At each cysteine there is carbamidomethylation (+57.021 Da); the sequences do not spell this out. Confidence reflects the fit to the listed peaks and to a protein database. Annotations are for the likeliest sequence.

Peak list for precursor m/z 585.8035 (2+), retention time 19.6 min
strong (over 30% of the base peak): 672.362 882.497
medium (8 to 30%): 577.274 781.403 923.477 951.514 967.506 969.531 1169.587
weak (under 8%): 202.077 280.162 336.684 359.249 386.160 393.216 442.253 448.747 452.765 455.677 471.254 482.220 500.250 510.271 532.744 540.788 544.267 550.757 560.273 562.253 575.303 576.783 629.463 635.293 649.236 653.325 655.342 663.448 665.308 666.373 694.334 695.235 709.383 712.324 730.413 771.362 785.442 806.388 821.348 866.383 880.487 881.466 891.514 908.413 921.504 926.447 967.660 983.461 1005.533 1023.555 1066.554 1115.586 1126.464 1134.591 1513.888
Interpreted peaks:
y5+ 575.303
y6+ +P 672.362
y6++ 336.684
y7+ +L 785.442
y8+ +P 882.497
y9+ +S 969.531
b2+ +NS 202.077
b4+ +SP 386.160
y6-NH3+ 655.342
y9-H2O+ 951.514
b5-NH3+ 482.220
b9-NH3+ 866.383
Putative IDs:
  NSSPLPESALR | fairly confident
Intensity explained: 59%
Source protein: MGS-like domain-containing protein (PDIGIT_LOCUS3977, A0A9W4U7X1)
Residues the ladder does not order: N1-S2, E7-R11

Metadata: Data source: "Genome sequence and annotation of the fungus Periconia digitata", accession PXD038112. The sample derives from Periconia digitata. Recorded for this sample: strain: Y3 (CNCM I-4278); material: mycelium. Protease used: trypsin. Note that the instrument was timsTOF Pro.